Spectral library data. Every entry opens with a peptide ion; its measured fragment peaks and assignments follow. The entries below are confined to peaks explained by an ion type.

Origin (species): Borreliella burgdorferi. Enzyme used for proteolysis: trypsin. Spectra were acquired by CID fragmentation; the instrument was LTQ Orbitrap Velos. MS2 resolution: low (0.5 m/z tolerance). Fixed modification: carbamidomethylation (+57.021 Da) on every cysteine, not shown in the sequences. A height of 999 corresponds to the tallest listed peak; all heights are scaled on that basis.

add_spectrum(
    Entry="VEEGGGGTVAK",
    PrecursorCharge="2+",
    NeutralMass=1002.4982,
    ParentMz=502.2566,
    ms2={
    201.08: (119, "a2 or y2-17"),
    218.13: (20, "y2"),
    229.10: (253, "b2"),
    358.17: (94, "b3"),
    359.14: (13, "b3 iso1"),
    388.16: (44, "y9(2+)"),
    415.16: (25, "b4"),
    452.68: (32, "y10(2+)"),
    458.19: (29, "y5-17"),
    472.14: (21, "b5"),
    475.29: (23, "y5"),
    493.10: (230, "precursor-18(2+)"),
    532.37: (31, "y6"),
    589.33: (56, "y7"),
    590.42: (23, "y7 iso1"),
    646.33: (254, "y8"),
    647.40: (66, "y8 iso1"),
    757.44: (23, "y9-18"),
    775.41: (999, "y9"),
    776.40: (316, "y9 iso1"),
    904.38: (31, "y10"),
    905.46: (14, "y10 iso1")
}
)
Confidence in the match: firm, 99%

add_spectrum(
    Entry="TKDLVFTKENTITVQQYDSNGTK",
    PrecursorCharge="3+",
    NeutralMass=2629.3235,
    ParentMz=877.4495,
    ms2={
    557.34: (270, "b5"),
    621.27: (238, "y6"),
    695.85: (296, "b12(2+)"),
    704.45: (163, "b6"),
    746.32: (221, "b13(2+)"),
    784.43: (406, "y7"),
    785.42: (216, "y7 iso1"),
    796.15: (619, "b14(2+)"),
    860.20: (999, "b15(2+)"),
    912.43: (343, "y8"),
    924.22: (532, "b16(2+)"),
    1023.44: (263, "y9-17"),
    1037.71: (482, "y18(2+)"),
    1040.38: (470, "y9"),
    1041.41: (369, "y9 iso1"),
    1063.34: (291, "b18(2+)"),
    1087.24: (172, "y19(2+)"),
    1139.54: (220, "y10"),
    1143.81: (276, "y20(2+)"),
    1163.84: (193, "b20(2+)"),
    1201.36: (609, "y21(2+)"),
    1240.45: (436, "y11"),
    1241.57: (371, "y11 iso1")
}
)
Confidence in the match: firm, 99%

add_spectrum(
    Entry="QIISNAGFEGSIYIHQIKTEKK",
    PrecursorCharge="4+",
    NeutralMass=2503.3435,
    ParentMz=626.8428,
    ms2={
    644.63: (137, "y10(2+) or y17-18(3+)"),
    650.69: (157, "y17(3+)"),
    666.40: (93, "b7-18"),
    688.77: (192, "y18(3+)"),
    717.84: (999, "y19(3+)"),
    755.54: (356, "y20(3+)"),
    773.21: (341, "y13(2+)"),
    813.45: (47, "b8-18"),
    814.48: (21, "b8-18 iso1"),
    837.73: (248, "y14(2+)"),
    939.75: (90, "y16(2+)")
}
)
Confidence in the match: firm, 99%

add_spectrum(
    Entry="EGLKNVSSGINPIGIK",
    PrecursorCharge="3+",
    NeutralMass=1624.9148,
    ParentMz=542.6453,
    ms2={
    449.95: (414, "y9(2+)"),
    484.29: (318, "b10-18(2+) or y10-18(2+)"),
    493.24: (410, "y10(2+) or b10(2+)"),
    527.39: (555, "y5"),
    528.41: (109, "y5 iso1"),
    641.38: (999, "y6 or b6"),
    710.41: (125, "b7-18"),
    728.38: (77, "b7"),
    754.52: (121, "y7"),
    811.56: (112, "y8"),
    872.46: (104, "b9"),
    898.51: (269, "y9"),
    899.50: (67, "y9 iso1")
}
)
Confidence in the match: firm, 99%

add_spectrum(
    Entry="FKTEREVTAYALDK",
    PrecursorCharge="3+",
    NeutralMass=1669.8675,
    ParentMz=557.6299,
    ms2={
    276.31: (45, "b2"),
    357.33: (218, "y3-18"),
    551.80: (347, "precursor-18(3+)"),
    609.42: (30, "y5"),
    680.50: (41, "y6"),
    681.49: (23, "y6 iso1"),
    689.59: (137, "y12-18(2+)"),
    698.60: (999, "y12(2+)"),
    762.73: (82, "y13(2+)"),
    781.55: (35, "y7")
}
)
Confidence in the match: firm, 99%

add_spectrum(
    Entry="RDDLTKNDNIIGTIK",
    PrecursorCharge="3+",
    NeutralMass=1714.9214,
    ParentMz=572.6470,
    ms2={
    387.30: (213, "b3"),
    418.39: (142, "y4"),
    422.61: (121, "b7(2+)"),
    479.98: (536, "b8(2+)"),
    500.32: (132, "b4"),
    513.40: (86, "y5-18"),
    531.39: (297, "y5"),
    532.36: (74, "y5 iso1"),
    558.32: (244, "y10(2+)"),
    566.82: (999, "precursor-18(3+)"),
    583.36: (106, "b5-18"),
    593.29: (94, "b10(2+)"),
    601.26: (373, "b5"),
    602.34: (66, "b5 iso1"),
    644.43: (146, "y6"),
    649.81: (63, "b11(2+)"),
    665.58: (390, "y12(2+)"),
    720.08: (297, "b13-18(2+)"),
    723.10: (70, "y13(2+)"),
    729.37: (338, "b6 or b13(2+)"),
    758.57: (275, "y7"),
    759.52: (124, "y7 iso1"),
    776.62: (247, "b14-18(2+)"),
    785.62: (107, "b14(2+)"),
    873.55: (197, "y8"),
    874.52: (79, "y8 iso1"),
    987.46: (204, "y9"),
    988.54: (99, "y9 iso1")
}
)
Confidence in the match: firm, 99%